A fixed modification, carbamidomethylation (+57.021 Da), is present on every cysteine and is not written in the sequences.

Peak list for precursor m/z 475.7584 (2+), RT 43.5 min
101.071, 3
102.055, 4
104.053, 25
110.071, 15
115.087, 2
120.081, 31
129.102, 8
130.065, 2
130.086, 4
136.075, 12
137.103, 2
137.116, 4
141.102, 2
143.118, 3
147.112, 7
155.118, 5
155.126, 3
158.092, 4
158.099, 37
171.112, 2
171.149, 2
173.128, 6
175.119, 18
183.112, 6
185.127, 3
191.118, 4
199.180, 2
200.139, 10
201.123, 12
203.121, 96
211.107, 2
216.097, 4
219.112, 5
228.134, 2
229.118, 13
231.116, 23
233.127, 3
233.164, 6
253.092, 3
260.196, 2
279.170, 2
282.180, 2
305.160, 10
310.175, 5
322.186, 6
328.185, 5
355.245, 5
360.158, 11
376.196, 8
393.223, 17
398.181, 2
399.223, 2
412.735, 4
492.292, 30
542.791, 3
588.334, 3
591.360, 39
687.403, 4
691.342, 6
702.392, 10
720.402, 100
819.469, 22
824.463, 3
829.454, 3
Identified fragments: 175.119 -> y1, 322.186 -> y2, 393.223 -> y3, 492.292 -> y4, 591.360 -> y5, 720.402 -> y6, 819.469 -> y7, 231.116 -> b2, 360.158 -> b3, 158.092 -> y1-17, 305.160 -> y2-17, 376.196 -> y3-17, 702.392 -> y6-18, 203.121 -> a2, 143.118 -> internal VA-28, 171.112 -> internal VA, 191.118 -> internal AF-28, 201.123 -> internal VE-28, 211.107 -> internal VE-18, 219.112 -> internal AF, 229.118 -> internal VE, 310.175 -> internal VEV-18, 328.185 -> internal VEV, 399.223 -> internal EVVA, 102.055 -> immonium E, 104.053 -> immonium M, 120.081 -> immonium F
Candidate peptides:
1) MVEVVAFR (0.99)
Theoretical neutral mass: 949.5055 Da; Share of listed intensity explained: 73%; Species: Homo sapiens; Order not fixed by the main ion series: none

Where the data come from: The sample was obtained from Homo sapiens. Sample conditions: strain: HEK293; material: cells; extract: total proteome; method: SILAC labelling; fraction: 01. The proteins were cleaved with trypsin. Fragmented by HCD.